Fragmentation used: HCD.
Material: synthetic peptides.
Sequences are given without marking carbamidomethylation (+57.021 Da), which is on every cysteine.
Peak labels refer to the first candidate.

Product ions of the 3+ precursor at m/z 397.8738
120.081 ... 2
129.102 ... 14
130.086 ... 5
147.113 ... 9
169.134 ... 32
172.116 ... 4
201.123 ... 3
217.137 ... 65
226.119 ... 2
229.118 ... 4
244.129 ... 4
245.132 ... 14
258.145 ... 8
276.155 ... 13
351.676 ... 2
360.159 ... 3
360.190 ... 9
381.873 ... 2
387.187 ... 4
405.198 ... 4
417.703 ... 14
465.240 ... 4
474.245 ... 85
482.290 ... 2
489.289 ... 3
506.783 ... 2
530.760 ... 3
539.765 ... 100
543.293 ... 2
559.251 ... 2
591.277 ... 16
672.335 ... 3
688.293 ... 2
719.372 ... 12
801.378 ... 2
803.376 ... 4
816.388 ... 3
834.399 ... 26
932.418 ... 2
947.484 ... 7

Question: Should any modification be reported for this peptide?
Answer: No modifications to list.

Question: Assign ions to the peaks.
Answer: 539.765 -> y8 2+, 474.245 -> y7 2+, 217.137 -> a2, 834.399 -> y6, 591.277 -> y4, 129.102 -> y1-H2O, 417.703 -> y6 2+, 245.132 -> b2, 276.155 -> y2, 719.372 -> y5, 147.113 -> y1, 360.190 -> y5 2+, 258.145 -> y2-H2O, 947.484 -> y7, 130.086 -> y1-NH3, 465.240 -> y7-H2O 2+, 244.129 -> int DK, 387.187 -> y3-H2O, 405.198 -> y3, 229.118 -> int LD, 201.123 -> int LD-CO, 360.159 -> int MLD, 530.760 -> y8-H2O 2+, 816.388 -> y6-H2O, 543.293 -> int LDKW, 351.676 -> y5-NH3 2+, 559.251 -> int DKWE

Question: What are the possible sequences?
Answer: IMLDKWEEK, confident, 99%

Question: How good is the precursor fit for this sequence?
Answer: Computed m/z 397.8741, giving -0.8 ppm error.